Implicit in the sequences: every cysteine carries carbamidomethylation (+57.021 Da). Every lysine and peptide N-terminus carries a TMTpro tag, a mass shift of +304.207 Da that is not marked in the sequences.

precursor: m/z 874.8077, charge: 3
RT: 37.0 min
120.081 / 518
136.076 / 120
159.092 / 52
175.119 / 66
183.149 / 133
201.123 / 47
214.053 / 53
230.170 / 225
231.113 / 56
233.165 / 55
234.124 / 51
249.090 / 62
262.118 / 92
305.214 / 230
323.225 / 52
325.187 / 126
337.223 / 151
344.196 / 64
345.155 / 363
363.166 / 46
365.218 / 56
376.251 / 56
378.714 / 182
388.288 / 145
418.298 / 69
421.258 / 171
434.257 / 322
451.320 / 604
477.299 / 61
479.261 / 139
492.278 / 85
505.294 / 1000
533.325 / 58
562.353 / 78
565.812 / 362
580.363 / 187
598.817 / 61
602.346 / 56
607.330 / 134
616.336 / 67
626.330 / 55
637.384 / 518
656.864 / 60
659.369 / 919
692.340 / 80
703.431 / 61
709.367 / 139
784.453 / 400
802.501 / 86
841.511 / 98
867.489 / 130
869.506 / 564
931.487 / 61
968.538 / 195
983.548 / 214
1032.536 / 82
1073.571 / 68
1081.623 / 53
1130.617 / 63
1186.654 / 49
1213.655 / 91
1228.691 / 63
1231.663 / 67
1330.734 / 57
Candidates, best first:
#1 EAPGPINFTVFLTM[Oxidation]FGEK (0.99)
Molecular formula: C110[13C]14H190N22[15N]4O33S
Stretches of unproven order: P5-I6, F11-L12
Assignments: {"120.081": "Imm-F", "201.123": "int(TV)", "234.124": "int(NF-CO)", "249.090": "int(TM[Oxidation])", "262.118": "int(NF)", "305.214": "tag ion", "325.187": "int(PIN)", "345.155": "int(NFT-H2O)", "363.166": "int(NFT)", "365.218": "int(PGPI)", "434.257": "b1", "451.320": "y1", "477.299": "a2", "479.261": "int(PGPIN)", "505.294": "b2", "562.353": "y2-H2O", "580.363": "y2", "602.346": "b3", "626.330": "int(PGPINF)", "637.384": "y3", "659.369": "b4", "784.453": "y4", "841.511": "a6", "867.489": "y5-CH4SO", "869.506": "b6", "931.487": "y5", "968.538": "y6-CH4SO", "983.548": "b7", "1032.536": "y6", "1081.623": "y7-CH4SO", "1130.617": "b8", "1213.655": "b9-H2O", "1228.691": "y8-CH4SO", "1231.663": "b9", "1330.734": "b10"}

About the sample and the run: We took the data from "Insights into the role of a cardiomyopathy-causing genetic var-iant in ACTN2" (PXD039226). The biological source of the sample is Mus musculus. Digestion protease: trypsin. Mass spectrometer: Q Exactive HF.